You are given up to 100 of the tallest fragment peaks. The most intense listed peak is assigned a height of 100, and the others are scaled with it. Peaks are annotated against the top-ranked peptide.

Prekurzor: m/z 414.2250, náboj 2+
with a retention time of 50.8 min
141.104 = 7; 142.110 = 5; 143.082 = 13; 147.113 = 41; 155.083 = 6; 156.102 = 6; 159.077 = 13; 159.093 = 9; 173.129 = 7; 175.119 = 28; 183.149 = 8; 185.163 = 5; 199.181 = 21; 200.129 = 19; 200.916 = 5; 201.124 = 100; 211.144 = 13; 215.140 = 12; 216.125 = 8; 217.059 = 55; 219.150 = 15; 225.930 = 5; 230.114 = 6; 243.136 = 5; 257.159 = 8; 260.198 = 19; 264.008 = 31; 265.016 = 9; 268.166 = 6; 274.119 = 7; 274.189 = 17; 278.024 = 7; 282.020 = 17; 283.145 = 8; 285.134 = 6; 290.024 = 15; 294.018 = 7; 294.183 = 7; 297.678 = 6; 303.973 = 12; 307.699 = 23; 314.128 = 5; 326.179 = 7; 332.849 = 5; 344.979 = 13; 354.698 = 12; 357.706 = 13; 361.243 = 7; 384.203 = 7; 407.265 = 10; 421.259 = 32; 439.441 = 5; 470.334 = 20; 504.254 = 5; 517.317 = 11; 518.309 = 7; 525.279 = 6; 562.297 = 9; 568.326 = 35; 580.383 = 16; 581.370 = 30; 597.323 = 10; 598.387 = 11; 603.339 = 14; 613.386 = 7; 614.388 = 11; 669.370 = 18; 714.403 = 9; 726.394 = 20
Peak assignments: {"b2+": 159.077, "y1+": 175.119, "y2-NH3+": 257.159, "y2+": 274.189, "y6-H2O++": 354.698, "y3+": 421.259, "y4+": 568.326, "y5+": 669.370, "y6+": 726.394}
Potential peptides:
  TGTFFVR, 99%
Elemental formula: C39H58N10O10
Precursor error: +2.1 ppm
Share of listed intensity explained: 19%
Protein: Zinc finger protein 280C (ZNF280C, F1N3D2)
Precursor neutral mass: 826.435 Da

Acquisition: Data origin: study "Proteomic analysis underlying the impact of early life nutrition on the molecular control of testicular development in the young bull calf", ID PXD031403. The origin of the sample is Bos taurus. Recorded for this sample: material: testes parenchyma. Enzymatic digestion was performed using trypsin. Data were collected with HCD fragmentation on Q Exactive.